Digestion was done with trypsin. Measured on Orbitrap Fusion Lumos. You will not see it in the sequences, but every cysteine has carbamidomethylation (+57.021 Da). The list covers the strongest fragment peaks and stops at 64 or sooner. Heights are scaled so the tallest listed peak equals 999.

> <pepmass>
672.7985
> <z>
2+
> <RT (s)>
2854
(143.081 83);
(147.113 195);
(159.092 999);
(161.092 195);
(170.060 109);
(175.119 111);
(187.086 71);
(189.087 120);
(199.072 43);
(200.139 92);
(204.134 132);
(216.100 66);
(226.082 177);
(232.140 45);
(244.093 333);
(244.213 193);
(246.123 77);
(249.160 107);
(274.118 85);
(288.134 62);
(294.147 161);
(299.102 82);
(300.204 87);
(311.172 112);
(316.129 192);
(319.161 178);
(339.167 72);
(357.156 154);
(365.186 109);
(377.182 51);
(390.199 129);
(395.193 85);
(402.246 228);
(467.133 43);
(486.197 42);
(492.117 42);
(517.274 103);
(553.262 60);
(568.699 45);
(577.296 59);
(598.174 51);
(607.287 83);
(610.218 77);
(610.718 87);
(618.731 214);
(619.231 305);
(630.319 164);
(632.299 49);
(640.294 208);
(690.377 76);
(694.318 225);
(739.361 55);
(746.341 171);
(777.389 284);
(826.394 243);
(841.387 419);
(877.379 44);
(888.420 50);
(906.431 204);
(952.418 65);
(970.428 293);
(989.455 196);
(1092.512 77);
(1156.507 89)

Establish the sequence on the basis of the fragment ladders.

Precursor m/z = 672.7985, charge = 2+, neutral mass = 1343.582 Da.

Start at 19.018 (water plus a proton) and follow the y series from the C-terminus:
y1 147.113: +128.095 = K
y2 294.147: +147.034 = M(+15.99)
y3 365.186: +71.039 = A
y5 607.287: +242.101 = a gap that could be N + Q
y6 694.318: +87.031 = S
y7 841.387: +147.069 = F
y8 970.428: +129.041 = E
y9 1156.507: +186.079 = W
The whole peptide (MH+) lies 188.08 above the last y ion, matching a gap that could be S + T

What the steps support is {188.08}WEFS{242.101}AM[+15.9949]K; they leave the rest open.

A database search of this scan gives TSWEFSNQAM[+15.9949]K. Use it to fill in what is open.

TS weighs 188.080, for the gap of 188.08.
NQ weighs 242.102, for the gap of 242.101.
Total: 1343.582 Da calculated, 1343.582 Da from the precursor.

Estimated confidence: secure, 99%
Ions assigned: 147.113 [y1] | 159.092 [immonium W] | 161.092 [a2] | 189.087 [b2] | 294.147 [y2] | 357.156 [b3-H2O] | 365.186 [y3] | 486.197 [b4-H2O] | 607.287 [y5] | 630.319 [y6-CH4SO] | 694.318 [y6] | 777.389 [y7-CH4SO] | 841.387 [y7] | 906.431 [y8-CH4SO] | 952.418 [y8-H2O] | 970.428 [y8] | 1092.512 [y9-CH4SO] | 1156.507 [y9]